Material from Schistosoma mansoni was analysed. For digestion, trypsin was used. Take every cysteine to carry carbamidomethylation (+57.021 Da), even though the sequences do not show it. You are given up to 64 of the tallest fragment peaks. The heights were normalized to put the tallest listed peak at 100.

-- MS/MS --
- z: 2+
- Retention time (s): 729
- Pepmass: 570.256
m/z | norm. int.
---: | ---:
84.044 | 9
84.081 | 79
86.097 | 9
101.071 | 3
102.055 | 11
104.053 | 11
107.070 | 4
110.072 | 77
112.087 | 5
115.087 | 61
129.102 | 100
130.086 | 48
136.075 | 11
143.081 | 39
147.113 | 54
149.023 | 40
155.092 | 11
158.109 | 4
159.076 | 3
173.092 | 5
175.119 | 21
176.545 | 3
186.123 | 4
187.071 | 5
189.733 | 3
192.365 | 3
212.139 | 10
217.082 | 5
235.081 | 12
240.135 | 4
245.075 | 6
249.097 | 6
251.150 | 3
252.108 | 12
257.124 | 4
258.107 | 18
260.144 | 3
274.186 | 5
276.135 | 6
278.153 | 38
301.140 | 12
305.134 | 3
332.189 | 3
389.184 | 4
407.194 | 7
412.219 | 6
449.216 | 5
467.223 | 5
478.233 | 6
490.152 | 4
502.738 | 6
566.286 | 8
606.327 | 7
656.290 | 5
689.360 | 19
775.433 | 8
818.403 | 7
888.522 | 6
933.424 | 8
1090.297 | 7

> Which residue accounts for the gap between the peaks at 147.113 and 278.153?
For a gap of 131.040, the match is methionine (M), with residue mass 131.040.

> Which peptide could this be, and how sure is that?
AADEM[+15.9949]KAEMK (prob. 99%)

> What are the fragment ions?
m/z 84.044: immonium E-H2O
m/z 84.081: immonium K-NH3
m/z 102.055: immonium E
m/z 104.053: immonium M
m/z 115.087: a2
m/z 129.102: y1-H2O
m/z 130.086: y1-NH3
m/z 143.081: b2
m/z 147.113: y1
m/z 258.107: b3
m/z 260.144: y2-H2O
m/z 278.153: y2
m/z 389.184: y3-H2O
m/z 407.194: y3
m/z 478.233: y4
m/z 606.327: y5
m/z 689.360: y6-CH4SO
m/z 818.403: y7-CH4SO

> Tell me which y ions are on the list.
y1, y2, y3, y4 and y5.

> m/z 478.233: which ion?
mz=478.233; ion=y4; description=the last 4 residues (AEMK), charge 1+